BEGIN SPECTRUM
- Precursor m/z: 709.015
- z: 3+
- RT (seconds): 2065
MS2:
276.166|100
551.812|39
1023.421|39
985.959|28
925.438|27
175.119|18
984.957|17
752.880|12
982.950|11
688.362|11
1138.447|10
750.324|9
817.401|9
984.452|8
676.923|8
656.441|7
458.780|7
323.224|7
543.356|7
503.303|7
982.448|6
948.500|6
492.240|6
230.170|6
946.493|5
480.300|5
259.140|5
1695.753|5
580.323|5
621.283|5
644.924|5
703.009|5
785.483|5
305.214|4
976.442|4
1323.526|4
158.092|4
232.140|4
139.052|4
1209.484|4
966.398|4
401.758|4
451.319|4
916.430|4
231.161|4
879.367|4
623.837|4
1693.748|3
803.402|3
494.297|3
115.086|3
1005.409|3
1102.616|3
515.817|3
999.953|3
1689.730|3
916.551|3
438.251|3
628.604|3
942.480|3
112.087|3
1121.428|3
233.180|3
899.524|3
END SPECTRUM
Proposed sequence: (tmtpro)-RVIENADGSEEETDTR
Certainty: firm
Chemical formula: C79[13C]7H142N24[15N]2O36; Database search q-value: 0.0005; Organism: Homo sapiens; Neutral mass: 2124.023 Da
Peak identities: 175.12 is y1, 276.17 is y2, 492.24 is y4, 621.28 is y5, 750.32 is y6, 879.37 is y7, 966.40 is y8, 1023.42 is y9, 1138.45 is y10, 1209.48 is y11, 1323.53 is y12, 231.16 is b1^2, 401.76 is b4^2, 916.55 is b5, 458.78 is b5^2, 494.30 is b6^2, 1102.62 is b7, 551.81 is b7^2, 580.32 is b8^2, 623.84 is b9^2, 688.36 is b10^2, 752.88 is b11^2, 817.40 is b12^2, 925.44 is b14^2, 158.09 is y1-NH3, 259.14 is y2-NH3, 1005.41 is y9-H2O, 1121.43 is y10-NH3, 543.36 is b2-NH3, 656.44 is b3-NH3, 785.48 is b4-NH3, 899.52 is b5-NH3, 916.43 is b14-H2O^2, 703.01 is precursor-H2O^3, 112.09 is immonium R-NH3, 305.21 is whole tag

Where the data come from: The sample under study is from Homo sapiens. The protease used was trypsin. The fragmentation method was HCD, and the measurements were made on Orbitrap Exploris 480.